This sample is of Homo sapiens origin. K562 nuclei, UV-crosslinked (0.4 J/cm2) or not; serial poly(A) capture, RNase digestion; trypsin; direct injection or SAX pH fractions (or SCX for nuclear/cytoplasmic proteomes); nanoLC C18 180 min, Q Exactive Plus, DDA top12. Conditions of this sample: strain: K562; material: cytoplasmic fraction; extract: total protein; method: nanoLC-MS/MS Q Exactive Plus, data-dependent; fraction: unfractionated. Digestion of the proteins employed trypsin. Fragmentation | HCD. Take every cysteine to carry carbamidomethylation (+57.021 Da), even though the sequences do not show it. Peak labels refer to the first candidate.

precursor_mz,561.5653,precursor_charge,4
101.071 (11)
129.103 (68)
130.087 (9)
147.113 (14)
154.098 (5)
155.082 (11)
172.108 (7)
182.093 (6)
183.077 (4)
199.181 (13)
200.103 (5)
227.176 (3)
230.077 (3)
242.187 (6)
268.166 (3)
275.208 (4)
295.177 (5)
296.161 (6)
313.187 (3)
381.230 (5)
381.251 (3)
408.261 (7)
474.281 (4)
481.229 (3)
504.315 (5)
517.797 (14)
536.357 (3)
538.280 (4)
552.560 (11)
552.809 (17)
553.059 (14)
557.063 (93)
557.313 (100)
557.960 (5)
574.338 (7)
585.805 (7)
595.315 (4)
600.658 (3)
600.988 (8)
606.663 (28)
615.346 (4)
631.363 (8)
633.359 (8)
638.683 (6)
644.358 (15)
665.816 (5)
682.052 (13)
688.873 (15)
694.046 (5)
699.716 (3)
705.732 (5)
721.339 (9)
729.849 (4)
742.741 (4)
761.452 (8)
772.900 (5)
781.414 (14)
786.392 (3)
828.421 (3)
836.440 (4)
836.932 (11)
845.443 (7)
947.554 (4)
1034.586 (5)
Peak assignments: 101.071: a1 | 129.103: y1-H2O | 130.087: y1-NH3 | 147.113: y1 | 172.108: a2 | 182.093: b2-H2O | 183.077: b2-NH3 | 199.181: LL-CO internal | 200.103: b2 | 227.176: LL internal | 230.077: DN internal | 242.187: LK internal | 275.208: y2 | 295.177: b3-H2O | 296.161: b3-NH3 | 313.187: b3 | 381.230: y6 2+ | 408.261: b4-H2O | 474.281: y8 2+ | 504.315: y4 | 517.797: y9 2+ | 536.357: b5-H2O | 557.063: p-H2O 4+ | 557.313: p-NH3 4+ | 574.338: y10 2+ | 606.663: y16 3+ | 615.346: y5-H2O | 631.363: y11 2+ | 633.359: y5 | 644.358: y17 3+ | 682.052: y18 3+ | 688.873: y12 2+ | 699.716: b19 3+ | 705.732: y19 3+ | 761.452: y6 | 772.900: y14-NH3 2+ | 781.414: y14 2+ | 836.440: y15-H2O 2+ | 836.932: y15-NH3 2+ | 845.443: y15 2+ | 947.554: y8 | 1034.586: y9
Candidates:
#1 QALLKQGQDNLSSVKETQKK 99%
Precursor mass error: +1.8 ppm; Bond coverage: 16 of 19; Protein match: Endoplasmic reticulum resident protein 29 (ERP29, P30040); Species: Homo sapiens; Order not fixed by the main ion series: G7-Q8, S13-V14, T17-Q18